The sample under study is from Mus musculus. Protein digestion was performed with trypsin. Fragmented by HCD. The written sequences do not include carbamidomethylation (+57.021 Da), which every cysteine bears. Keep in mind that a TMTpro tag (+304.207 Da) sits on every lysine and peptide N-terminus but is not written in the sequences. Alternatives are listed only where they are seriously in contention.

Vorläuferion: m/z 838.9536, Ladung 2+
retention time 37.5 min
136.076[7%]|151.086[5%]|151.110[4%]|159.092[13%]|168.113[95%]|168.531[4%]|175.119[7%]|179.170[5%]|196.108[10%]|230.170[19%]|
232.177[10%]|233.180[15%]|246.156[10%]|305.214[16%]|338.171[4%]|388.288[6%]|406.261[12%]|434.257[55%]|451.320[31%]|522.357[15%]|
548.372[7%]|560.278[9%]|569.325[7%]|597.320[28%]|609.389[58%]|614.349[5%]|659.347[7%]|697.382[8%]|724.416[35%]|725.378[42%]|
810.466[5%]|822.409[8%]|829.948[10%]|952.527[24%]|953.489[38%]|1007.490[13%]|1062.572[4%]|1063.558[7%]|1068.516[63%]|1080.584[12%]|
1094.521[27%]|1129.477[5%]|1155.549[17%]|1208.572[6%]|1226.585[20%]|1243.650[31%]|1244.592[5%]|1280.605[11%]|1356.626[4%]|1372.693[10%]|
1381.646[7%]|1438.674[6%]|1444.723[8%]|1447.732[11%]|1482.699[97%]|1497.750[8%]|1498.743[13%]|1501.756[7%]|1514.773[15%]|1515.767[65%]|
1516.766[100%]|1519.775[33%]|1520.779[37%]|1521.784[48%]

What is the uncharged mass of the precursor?
The expression (m/z − 1.00728) × 2 evaluates to 1675.893 Da.

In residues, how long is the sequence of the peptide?
The peptide is 9 residues long.

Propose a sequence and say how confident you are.
EYQLN(deam)DSAK
Confidence: very high, 99%

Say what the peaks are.
ion	m/z
y1	451.320
y2	522.357
y3	609.389
y4	724.416
y6	952.527
y7	1080.584
y8	1243.650
b1	434.257
b2	597.320
b3	725.378
b5	953.489
b6	1068.516
b7	1155.549
b8	1226.585
y5-NH3	822.409
y7-H2O	1062.572
y7-NH3	1063.558
b8-H2O	1208.572
a1	406.261
a2	569.325
a3	697.382
precursor-H2O(2+)	829.948
Y immonium	136.076
tag ion	305.214